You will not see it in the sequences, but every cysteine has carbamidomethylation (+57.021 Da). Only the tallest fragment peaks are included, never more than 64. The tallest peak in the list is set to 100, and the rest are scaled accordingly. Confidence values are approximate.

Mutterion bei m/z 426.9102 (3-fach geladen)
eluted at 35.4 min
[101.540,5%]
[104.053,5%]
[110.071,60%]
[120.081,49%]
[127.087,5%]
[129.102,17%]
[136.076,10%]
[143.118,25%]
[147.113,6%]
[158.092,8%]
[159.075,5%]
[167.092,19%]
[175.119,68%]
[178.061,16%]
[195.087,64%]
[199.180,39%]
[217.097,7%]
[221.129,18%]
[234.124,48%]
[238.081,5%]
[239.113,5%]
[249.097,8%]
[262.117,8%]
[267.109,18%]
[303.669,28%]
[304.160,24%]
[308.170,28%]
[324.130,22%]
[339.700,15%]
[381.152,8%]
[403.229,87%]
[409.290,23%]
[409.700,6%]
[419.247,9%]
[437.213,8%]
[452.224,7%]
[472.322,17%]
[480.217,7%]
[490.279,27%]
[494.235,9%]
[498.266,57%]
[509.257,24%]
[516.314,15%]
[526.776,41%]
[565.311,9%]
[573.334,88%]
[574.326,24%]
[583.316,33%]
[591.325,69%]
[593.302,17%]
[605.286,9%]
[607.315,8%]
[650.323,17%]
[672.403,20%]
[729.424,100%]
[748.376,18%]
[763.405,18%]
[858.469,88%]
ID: ILGHEGVGIVER [99%]
Elemental formula: C56H95N17O17
Calculated monoisotopic mass: 1277.7092 Da
Matched intensity: 62%
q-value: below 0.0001
Annotation: 110.071 -> imm H | 158.092 -> y1-NH3 | 167.092 -> int. GH-CO | 175.119 -> y1 | 195.087 -> int. GH | 199.180 -> a2 | 239.113 -> int. HE-CO | 249.097 -> int. HE-H2O | 267.109 -> int. HE | 304.160 -> y2 | 308.170 -> int. LGH | 324.130 -> int. GHE | 381.152 -> int. GHEG | 403.229 -> y3 | 437.213 -> int. LGHE | 498.266 -> y9²⁺ | 516.314 -> y4 | 526.776 -> y10²⁺ | 573.334 -> y5 | 583.316 -> y11²⁺ | 607.315 -> b6 | 672.403 -> y6 | 729.424 -> y7 | 763.405 -> b8 | 858.469 -> y8

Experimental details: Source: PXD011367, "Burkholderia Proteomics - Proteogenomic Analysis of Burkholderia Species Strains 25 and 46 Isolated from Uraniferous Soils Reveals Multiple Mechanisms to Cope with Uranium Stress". The origin of the sample is Burkholderia sp. H5.7(2011). Enzyme used for proteolysis: trypsin. The mass spectrometer used for acquisition was Q Exactive.